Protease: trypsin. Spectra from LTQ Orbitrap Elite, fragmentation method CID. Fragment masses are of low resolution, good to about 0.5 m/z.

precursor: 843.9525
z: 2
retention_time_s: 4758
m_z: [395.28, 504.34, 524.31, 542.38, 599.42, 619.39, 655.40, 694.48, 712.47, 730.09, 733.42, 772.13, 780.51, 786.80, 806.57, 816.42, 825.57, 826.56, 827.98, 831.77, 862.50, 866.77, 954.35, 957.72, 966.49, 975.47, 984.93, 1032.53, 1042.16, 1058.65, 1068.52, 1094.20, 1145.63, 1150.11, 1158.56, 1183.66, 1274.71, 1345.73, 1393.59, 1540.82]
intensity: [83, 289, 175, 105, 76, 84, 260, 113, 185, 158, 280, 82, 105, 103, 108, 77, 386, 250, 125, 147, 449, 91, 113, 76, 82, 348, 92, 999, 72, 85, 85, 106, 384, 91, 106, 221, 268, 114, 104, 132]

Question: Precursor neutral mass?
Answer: The neutral mass is 1685.890 Da, from (m/z − 1.00728) × 2.

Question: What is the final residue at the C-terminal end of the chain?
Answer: The residue is lysine (K).

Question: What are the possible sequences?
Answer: EVLAELGLENDPLFK
Confidence: 99%

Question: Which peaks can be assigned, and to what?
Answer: 395.28 = b4-18; 504.34 = y4; 524.31 = b5-18; 542.38 = b5; 619.39 = y5; 655.40 = b6; 694.48 = b7-18; 712.47 = b7; 730.09 = y13^2; 733.42 = y6; 825.57 = b8; 826.56 = b8 M+1; 862.50 = y7; 957.72 = y8-18; 975.47 = y8; 1032.53 = y9; 1068.52 = b10; 1145.63 = y10; 1183.66 = b11; 1274.71 = y11; 1345.73 = y12; 1540.82 = b14